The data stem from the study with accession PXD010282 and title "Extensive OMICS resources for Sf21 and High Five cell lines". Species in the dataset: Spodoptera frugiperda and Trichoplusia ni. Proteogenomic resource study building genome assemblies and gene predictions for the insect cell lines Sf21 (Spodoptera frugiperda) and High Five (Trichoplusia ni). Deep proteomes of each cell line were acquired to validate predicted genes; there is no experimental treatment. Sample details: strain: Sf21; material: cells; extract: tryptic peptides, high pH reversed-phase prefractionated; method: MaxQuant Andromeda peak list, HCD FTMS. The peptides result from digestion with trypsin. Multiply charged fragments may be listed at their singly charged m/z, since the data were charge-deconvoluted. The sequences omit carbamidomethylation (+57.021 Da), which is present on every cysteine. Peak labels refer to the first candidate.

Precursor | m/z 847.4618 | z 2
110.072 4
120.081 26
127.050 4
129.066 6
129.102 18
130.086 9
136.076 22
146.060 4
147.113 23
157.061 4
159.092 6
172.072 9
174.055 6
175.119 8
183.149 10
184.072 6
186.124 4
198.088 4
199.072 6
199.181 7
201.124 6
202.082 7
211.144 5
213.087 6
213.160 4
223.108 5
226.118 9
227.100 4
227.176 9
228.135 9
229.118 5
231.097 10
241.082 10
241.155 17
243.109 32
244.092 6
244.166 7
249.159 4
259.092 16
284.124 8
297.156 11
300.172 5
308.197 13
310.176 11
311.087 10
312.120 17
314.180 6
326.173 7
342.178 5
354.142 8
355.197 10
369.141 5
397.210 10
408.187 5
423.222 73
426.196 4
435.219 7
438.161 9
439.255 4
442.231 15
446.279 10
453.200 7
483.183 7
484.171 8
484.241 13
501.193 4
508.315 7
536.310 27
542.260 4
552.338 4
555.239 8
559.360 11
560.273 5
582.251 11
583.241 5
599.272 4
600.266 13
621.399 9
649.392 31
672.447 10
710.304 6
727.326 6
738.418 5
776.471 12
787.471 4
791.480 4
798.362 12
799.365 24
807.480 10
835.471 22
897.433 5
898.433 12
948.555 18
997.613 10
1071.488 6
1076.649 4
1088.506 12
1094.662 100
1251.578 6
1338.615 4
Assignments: 147.11 [y1]; 446.28 [y3]; 559.36 [y4]; 672.45 [y5]; 787.47 [y6]; 997.61 [y8]; 1094.66 [y9]; 259.09 [b2]; 501.19 [b5]; 600.27 [b6]; 129.10 [y1-H2O]; 130.09 [y1-NH3]; 1076.65 [y9-H2O]; 241.08 [b2-H2O]; 312.12 [b3-H2O]; 369.14 [b4-H2O]; 483.18 [b5-H2O]; 484.17 [b5-NH3]; 582.25 [b6-H2O]; 583.24 [b6-NH3]; 231.10 [a2]; 243.11 [int. AGN]; 308.20 [int. PPI]; 326.17 [int. PID]; 342.18 [int. AGNV]; 423.22 [int. PPID]; 439.26 [int. PIDI]; 536.31 [int. PPIDI]; 552.34 [int. PIDIL]; 649.39 [int. PPIDIL]; 738.42 [int. PIDILW]; 159.09 [imm(W)]
Top hit: EEAGNVPPIDILWIK
Reliability: 0.99
Calculated monoisotopic mass: 1692.9087 Da | Error: +0.2 ppm | Backbone bonds with an ion: 9 of 14 | Cleavage: one end was not made by the enzyme | Stretches of unproven order: A3-N5, P8-I9, W13-I14